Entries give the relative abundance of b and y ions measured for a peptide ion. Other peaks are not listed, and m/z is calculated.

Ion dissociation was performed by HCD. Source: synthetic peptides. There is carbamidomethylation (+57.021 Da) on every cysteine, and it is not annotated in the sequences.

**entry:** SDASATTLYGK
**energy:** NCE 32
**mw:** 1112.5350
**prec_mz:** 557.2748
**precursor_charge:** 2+
|mz|INTENSITY|annotation|
|:---|:---|:---|
|147.113|850|y1|
|203.066|10000|b2|
|204.134|2563|y2|
|274.103|3076|b3|
|361.135|587|b4|
|367.198|5127|y3|
|432.173|165|b5|
|456.245|802|y9^2+|
|480.282|1465|y4|
|581.329|1952|y5|
|682.377|4890|y6|
|747.352|102|b8|
|753.414|4905|y7|
|840.446|6011|y8|
|911.483|4387|y9|
|1026.510|358|y10|

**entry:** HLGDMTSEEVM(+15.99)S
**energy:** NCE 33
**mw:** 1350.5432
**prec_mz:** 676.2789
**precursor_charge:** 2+
|mz|INTENSITY|annotation|
|:---|:---|:---|
|106.050|137|y1|
|251.150|2167|b2|
|253.085|7334|y2|
|308.172|101|b3|
|352.154|923|y3|
|423.199|1393|b4|
|436.184|353|b8^2+|
|500.706|591|b9^2+|
|550.240|216|b10^2+|
|554.239|1026|b5|
|655.287|1891|b6|
|742.319|1207|b7|
|871.361|3323|b8|
|1000.404|10000|b9|
|1099.472|4329|b10|

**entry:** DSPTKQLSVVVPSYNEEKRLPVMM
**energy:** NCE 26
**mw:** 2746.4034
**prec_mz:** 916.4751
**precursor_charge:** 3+
|mz|INTENSITY|annotation|
|:---|:---|:---|
|150.058|233|y1|
|203.066|442|b2|
|281.099|526|y2|
|401.167|790|b4|
|429.222|321|b8^2+|
|437.754|715|y7^2+|
|477.220|1057|y4|
|478.756|859|b9^2+|
|502.275|297|y8^2+|
|528.290|2207|b10^2+|
|529.262|506|b5|
|577.824|1050|b11^2+|
|623.818|417|y10^2+|
|657.320|2090|b6|
|705.349|551|y11^2+|
|746.405|856|y6|
|770.404|1522|b7|
|797.392|10000|y13^2+|
|846.926|2537|y14^2+|
|857.436|536|b8|
|874.500|625|y7|
|896.460|2629|y15^2+|
|945.994|1130|y16^2+|
|956.505|2644|b9|
|989.510|3945|y17^2+|
|1003.543|349|y8|
|1046.052|2803|y18^2+|
|1055.573|2102|b10|
|1110.082|3936|y19^2+|
|1136.103|1055|b20^2+|
|1154.642|2114|b11|
|1174.129|859|y20^2+|
|1224.653|567|y21^2+|
|1246.628|593|y10|

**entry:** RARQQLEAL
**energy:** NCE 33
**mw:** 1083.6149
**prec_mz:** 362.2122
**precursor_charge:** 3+
|mz|INTENSITY|annotation|
|:---|:---|:---|
|132.102|3167|y1|
|192.627|124|b3^2+|
|203.139|473|y2|
|228.146|85|b2|
|256.656|685|b4^2+|
|320.686|2617|b5^2+|
|377.228|1606|b6^2+|
|384.247|210|b3|
|429.246|151|y7^2+|
|441.749|10000|b7^2+|
|477.267|782|b8^2+|
|512.305|441|b4|
|640.364|176|b5|
|753.448|107|b6|
|882.490|208|b7|

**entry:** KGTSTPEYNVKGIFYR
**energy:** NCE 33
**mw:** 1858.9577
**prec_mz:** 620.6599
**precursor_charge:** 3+
|mz|INTENSITY|annotation|
|:---|:---|:---|
|175.119|5445|y1|
|186.124|1340|b2|
|287.171|307|b3|
|338.182|877|y2|
|374.203|343|b4|
|392.229|1518|y6^2+|
|441.763|330|y7^2+|
|475.251|849|b5|
|485.251|1496|y3|
|498.785|499|y8^2+|
|572.304|341|b6|
|580.317|1527|y9^2+|
|598.335|1362|y4|
|631.822|317|b12^2+|
|655.356|10000|y5|
|693.364|3874|y11^2+|
|701.346|2120|b7|
|743.888|807|y12^2+|
|783.451|4941|y6|
|787.404|673|y13^2+|
|843.430|485|b15^2+|
|864.410|1084|b8|
|866.439|1443|y15^2+|
|882.520|1044|y7|
|978.453|1263|b9|
|996.562|989|y8|
|1077.521|364|b10|
|1159.626|595|y9|
|1288.668|280|y10|
|1385.721|605|y11|

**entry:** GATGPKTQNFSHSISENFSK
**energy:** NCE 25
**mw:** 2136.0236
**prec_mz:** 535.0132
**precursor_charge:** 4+
|mz|INTENSITY|annotation|
|:---|:---|:---|
|129.066|1354|b2|
|147.113|309|y1|
|230.114|606|b3|
|234.145|237|y2|
|287.135|127|b4|
|307.169|86|b7^2+|
|356.169|52|y6^2+|
|379.184|46|y10^3+|
|381.213|142|y3|
|428.207|72|y11^3+|
|466.221|81|y12^3+|
|495.256|343|y4|
|501.754|56|b10^2+|
|524.757|443|y9^2+|
|542.590|122|y14^3+|
|568.273|678|y10^2+|
|585.288|180|y15^3+|
|613.330|205|b7|
|617.639|3252|y16^3+|
|624.299|202|y5|
|636.646|5400|y17^3+|
|641.807|822|y11^2+|
|664.313|1014|b19^3+|
|670.329|10000|y18^3+|
|698.828|1221|y12^2+|
|711.331|1031|y6|
|813.381|408|y14^2+|
|824.415|287|y7|
|911.447|388|y8|
|1048.506|76|y9|

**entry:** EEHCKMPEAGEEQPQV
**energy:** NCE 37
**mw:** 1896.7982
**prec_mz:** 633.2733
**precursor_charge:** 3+
|mz|INTENSITY|annotation|
|:---|:---|:---|
|118.086|999|y1|
|246.145|1993|y2|
|259.092|1929|b2|
|343.198|10000|y3|
|396.151|4290|b3|
|521.210|674|b8^2+|
|556.182|2932|b4|
|556.729|873|b9^2+|
|585.239|3264|b10^2+|
|649.761|4189|b11^2+|
|684.277|2075|b5|
|714.282|3403|b12^2+|
|815.317|3406|b6|
|1298.514|927|b11|

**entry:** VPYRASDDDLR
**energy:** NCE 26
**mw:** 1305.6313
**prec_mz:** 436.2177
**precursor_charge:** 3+
|mz|INTENSITY|annotation|
|:---|:---|:---|
|175.119|143|y1|
|197.128|168|b2|
|258.650|6|b4^2+|
|259.632|9|y4^2+|
|288.203|3069|y2|
|294.169|8|b5^2+|
|317.146|8|y5^2+|
|337.685|13|b6^2+|
|395.198|32|b7^2+|
|452.712|16|b8^2+|
|474.231|171|y8^2+|
|510.225|134|b9^2+|
|518.257|252|y4|
|555.762|2507|y9^2+|
|604.289|10000|y10^2+|
|633.284|59|y5|
|674.362|6|b6|
|720.316|36|y6|
|791.353|42|y7|
|904.416|6|b8|

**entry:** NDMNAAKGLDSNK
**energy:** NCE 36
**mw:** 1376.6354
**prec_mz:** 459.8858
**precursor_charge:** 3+
|mz|INTENSITY|annotation|
|:---|:---|:---|
|131.081|106|y2^2+|
|147.113|2754|y1|
|230.077|2201|b2|
|261.156|1830|y2|
|348.188|4282|y3|
|361.118|1105|b3|
|373.169|183|b7^2+|
|381.211|1398|y7^2+|
|416.730|1311|y8^2+|
|452.248|1396|y9^2+|
|463.215|4751|y4|
|509.270|2035|y10^2+|
|574.790|522|y11^2+|
|576.299|1246|y5|
|633.320|10000|y6|
|761.415|2362|y7|
|832.452|2024|y8|
|903.489|1051|y9|
|1017.532|547|y10|

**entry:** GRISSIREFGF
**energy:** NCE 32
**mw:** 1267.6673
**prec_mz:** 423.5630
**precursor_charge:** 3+
|mz|INTENSITY|annotation|
|:---|:---|:---|
|166.086|10000|y1|
|214.130|390|b2|
|223.108|831|y2|
|327.214|485|b3|
|385.735|1921|b7^2+|
|450.257|2437|b8^2+|
|501.278|903|b5|
|523.791|1466|b9^2+|
|552.301|4207|b10^2+|
|655.320|456|y5|